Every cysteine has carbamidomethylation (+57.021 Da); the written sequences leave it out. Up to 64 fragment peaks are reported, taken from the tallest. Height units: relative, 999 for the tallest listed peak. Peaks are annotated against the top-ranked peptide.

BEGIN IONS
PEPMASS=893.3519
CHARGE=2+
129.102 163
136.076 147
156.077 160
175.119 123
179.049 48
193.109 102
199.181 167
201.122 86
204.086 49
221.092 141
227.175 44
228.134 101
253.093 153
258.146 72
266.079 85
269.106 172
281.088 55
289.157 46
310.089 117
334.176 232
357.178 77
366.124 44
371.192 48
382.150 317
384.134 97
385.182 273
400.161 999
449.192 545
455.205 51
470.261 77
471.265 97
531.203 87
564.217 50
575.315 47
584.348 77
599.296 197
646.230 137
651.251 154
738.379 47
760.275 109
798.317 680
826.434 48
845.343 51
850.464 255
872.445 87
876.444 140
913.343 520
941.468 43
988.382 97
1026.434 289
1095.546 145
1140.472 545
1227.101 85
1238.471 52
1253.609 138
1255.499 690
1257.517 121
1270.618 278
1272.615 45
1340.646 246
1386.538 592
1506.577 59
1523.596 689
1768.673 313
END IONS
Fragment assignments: 175.12 y1+, 228.13 int(NL), 253.09 int(DH), 269.11 int(HM), 289.16 y2+, 382.15 b3-H2O+, 384.13 int(DHM), 400.16 b3+, 449.19 y3+, 531.20 b4+, 564.22 y4+, 646.23 b5+, 651.25 y5+, 760.28 b6+, 798.32 y6+, 913.34 y7+, 988.38 b8+, 1026.43 y8+, 1140.47 y9+, 1238.47 y10-NH3+, 1255.50 y10+, 1386.54 y11+, 1506.58 y12-NH3+, 1523.60 y12+
Matches:
1) FDHMDNLDFSDCNR [secure, 99%]
PTMs: only the fixed ones; Elemental formula: C73H104N22O27S2; Share of listed intensity explained: 61%; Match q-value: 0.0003; Protein match: JmjC domain-containing protein (NEMVEDRAFT_v1g172835, A7SPF6); Neutral mass: 1784.689 Da

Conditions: The biological material was derived from Nematostella vectensis. Eggs dejellied with cysteine; lysis in 8 M urea/ammonium bicarbonate, DTT/iodoacetamide, trypsin digestion, C18 StageTip desalting; nanoUHPLC 180-min gradient on 50 cm PepMap C18, Q Exactive Plus, data-dependent top-15 HCD. Protease: trypsin. Note that fragments of known charge are reported as if singly charged.